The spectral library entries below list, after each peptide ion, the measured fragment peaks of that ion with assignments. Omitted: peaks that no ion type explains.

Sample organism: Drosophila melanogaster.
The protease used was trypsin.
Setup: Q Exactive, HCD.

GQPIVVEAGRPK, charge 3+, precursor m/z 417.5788
101.071 10 Q immonium
102.055 17 E immonium
129.102 51 y1-H2O
130.086 17 y1-NH3
147.113 22 y1
158.092 10 a2
169.061 87 b2-NH3
186.087 67 b2
226.154 9 y2-H2O
244.166 16 y2
310.215 53 int PIV
320.179 10 y6-H2O²⁺
409.282 10 int PIVV
457.286 25 y4
528.325 51 y5
533.329 13 y10²⁺
639.354 14 y6-H2O
657.367 67 y6
756.436 79 y7
855.504 100 y8
968.585 15 y9
Conf.: very strong, 99%

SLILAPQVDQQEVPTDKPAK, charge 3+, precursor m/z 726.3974
101.071 14 Q immonium
129.102 13 y1-H2O
141.102 6 int AP-CO
147.113 10 y1
169.097 7 int AP
173.128 97 a2
198.124 9 int PQ-CO
199.180 20 int LI-CO
201.123 100 b2
218.149 5 y2
226.118 58 int PQ
227.175 27 int LI
244.128 7 int DK
296.196 9 b3-H2O
297.156 5 int APQ
297.192 8 y3-H2O
298.213 5 int ILA
314.134 9 int PTD
314.207 59 b3
315.203 61 y3
325.187 27 int PQV
378.717 8 y7²⁺
396.224 6 int APQV
427.291 11 b4
440.213 29 int PQVD
442.229 34 int PTDK
443.296 33 y4
498.330 6 b5
501.192 5 int DQQE
558.325 6 y5
568.275 9 int PQVDQ
610.320 8 int PTDKPA
696.329 7 int PQVDQQ
738.416 8 y7-H2O
756.424 88 y7
831.924 7 y15-NH3²⁺
840.433 71 y15²⁺
855.491 15 y8
875.951 18 y16²⁺
984.534 15 y9
1095.566 7 y10-NH3
1112.587 8 y10
1223.631 5 y11-NH3
1240.649 7 y11
1355.682 16 y12
1454.750 13 y13
Conf.: very strong, 99%